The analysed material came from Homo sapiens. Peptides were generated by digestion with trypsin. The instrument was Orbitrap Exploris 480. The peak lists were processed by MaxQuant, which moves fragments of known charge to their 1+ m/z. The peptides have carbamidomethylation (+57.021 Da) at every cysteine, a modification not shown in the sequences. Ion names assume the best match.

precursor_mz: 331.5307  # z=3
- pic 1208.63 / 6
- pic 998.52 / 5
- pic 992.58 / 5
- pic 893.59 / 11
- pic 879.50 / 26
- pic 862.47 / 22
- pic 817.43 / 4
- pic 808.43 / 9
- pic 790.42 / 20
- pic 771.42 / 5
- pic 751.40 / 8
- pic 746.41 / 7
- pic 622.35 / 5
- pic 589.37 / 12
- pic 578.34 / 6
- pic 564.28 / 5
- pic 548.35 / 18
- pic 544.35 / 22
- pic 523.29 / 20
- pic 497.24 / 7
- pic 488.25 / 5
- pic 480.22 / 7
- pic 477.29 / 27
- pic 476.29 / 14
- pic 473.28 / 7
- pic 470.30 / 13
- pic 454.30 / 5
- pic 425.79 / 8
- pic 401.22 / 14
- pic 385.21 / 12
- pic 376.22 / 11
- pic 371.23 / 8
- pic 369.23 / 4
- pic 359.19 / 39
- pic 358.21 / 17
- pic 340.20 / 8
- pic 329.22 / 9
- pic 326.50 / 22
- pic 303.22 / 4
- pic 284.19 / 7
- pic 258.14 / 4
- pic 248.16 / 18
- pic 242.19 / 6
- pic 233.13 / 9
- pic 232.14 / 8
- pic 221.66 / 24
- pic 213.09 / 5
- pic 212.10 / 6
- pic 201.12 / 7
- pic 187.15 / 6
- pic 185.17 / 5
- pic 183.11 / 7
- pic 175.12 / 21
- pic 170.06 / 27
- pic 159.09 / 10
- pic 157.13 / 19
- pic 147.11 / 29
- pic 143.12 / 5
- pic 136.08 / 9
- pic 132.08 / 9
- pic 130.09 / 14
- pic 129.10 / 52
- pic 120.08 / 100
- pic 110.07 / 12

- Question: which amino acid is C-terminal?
  Lysine, i.e. K.

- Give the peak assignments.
  y1 147.11; y2 248.16; y3 376.22; y4 523.29; y5 622.35; y6 751.40; y7 879.50; b2 242.19; b3 371.23; b4 470.30; y1-H2O 129.10; y1-NH3 130.09; y3-H2O 358.21; y3-NH3 359.19; y7-NH3 862.47; prec 992.58; Imm-F 120.08

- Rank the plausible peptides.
  - LKEVFQTK (0.99)

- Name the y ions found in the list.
  y1, y2, y3, y4, y5, y6 and y7.

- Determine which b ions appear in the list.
  b2, b3 and b4.